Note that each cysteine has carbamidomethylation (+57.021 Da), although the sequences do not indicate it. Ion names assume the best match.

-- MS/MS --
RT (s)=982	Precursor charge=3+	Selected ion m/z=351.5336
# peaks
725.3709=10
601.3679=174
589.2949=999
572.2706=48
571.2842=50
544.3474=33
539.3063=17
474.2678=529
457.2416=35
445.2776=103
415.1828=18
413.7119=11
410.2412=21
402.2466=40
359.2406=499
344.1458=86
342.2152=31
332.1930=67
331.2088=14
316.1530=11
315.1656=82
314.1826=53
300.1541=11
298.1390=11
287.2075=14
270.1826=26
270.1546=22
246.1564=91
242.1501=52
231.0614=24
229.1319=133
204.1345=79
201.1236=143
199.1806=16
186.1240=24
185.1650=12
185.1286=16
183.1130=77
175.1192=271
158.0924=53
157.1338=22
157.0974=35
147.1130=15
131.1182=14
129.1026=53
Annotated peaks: 175.1192 y1 | 314.1826 y3-NH3 | 158.0924 y1-NH3 | 402.2466 y4 | 270.1546 y5(2+) | 539.3063 y5 | 199.1806 a2 | 331.2088 y3 | 413.7119 y8(2+) | 725.3709 y7
Call: LLTGEHAVGR
Probability: 0.90
Runners-up: none
Formula: C45H77N15O14 | Precursor mass error: +1.4 ppm | Share of listed intensity explained: 12% | Observed mass: 1051.579 Da | Order not fixed by the main ion series: G4-E5, V8-G9
Apparently also in the isolation window: VGVLQGK [z=2] - 147.1130 y1 | 157.0974 b2 | 204.1345 y2 | 332.1930 y3 | 445.2776 y4 | 544.3474 y5 | 601.3679 y6

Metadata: Organism: Moorella thermoacetica ATCC 39073. The sample: strain: ATCC 39073. The proteins had been digested by trypsin. Fragmentation was carried out by HCD, with Orbitrap Fusion Lumos as the instrument.